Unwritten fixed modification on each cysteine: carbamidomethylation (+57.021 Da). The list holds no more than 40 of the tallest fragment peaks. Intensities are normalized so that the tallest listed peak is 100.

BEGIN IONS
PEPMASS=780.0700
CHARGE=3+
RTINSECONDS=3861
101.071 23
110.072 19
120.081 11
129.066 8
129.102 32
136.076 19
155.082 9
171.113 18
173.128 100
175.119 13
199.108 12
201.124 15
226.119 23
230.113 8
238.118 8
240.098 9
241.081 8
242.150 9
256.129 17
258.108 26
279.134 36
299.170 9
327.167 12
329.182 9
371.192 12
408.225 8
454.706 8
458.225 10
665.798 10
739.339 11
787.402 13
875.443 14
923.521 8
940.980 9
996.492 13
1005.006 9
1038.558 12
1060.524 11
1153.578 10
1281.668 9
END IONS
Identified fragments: 101.07 -> Imm-Q, 129.10 -> y1-H2O, 136.08 -> Imm-Y, 173.13 -> a2, 201.12 -> b2, 329.18 -> b3, 371.19 -> internal IQE, 458.23 -> b4, 875.44 -> y14-NH3(2+), 923.52 -> y7, 996.49 -> y16-NH3(2+), 1005.01 -> y16(2+), 1038.56 -> y8, 1060.52 -> y17-NH3(2+), 1153.58 -> y9, 1281.67 -> y10
Hits:
1) SIQEIQELDKDDESLRKYK with an M+1 precursor (prob. 90%)
Chemical formula: C100H165N27O37 | Theoretical neutral mass: 2336.1860 Da | Backbone bonds with an ion: 7 of 18 | From protein: Rho GDP-dissociation inhibitor 1 (ARHGDIA, P52565) | Order not fixed by the main ion series: S1-I2, I5-D9, E13-K19

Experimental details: Taxon: Homo sapiens. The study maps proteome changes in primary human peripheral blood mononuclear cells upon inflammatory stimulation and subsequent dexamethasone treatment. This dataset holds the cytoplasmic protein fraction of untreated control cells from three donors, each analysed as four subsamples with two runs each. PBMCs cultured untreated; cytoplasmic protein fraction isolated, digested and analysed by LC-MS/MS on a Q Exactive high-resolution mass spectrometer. Sample conditions: material: peripheral blood mononuclear cells; treatment: untreated control; extract: cytoplasmic proteins; method: LC-MS/MS, Q Exactive. Cleaved with trypsin. The technique used to fragment the peptides was HCD.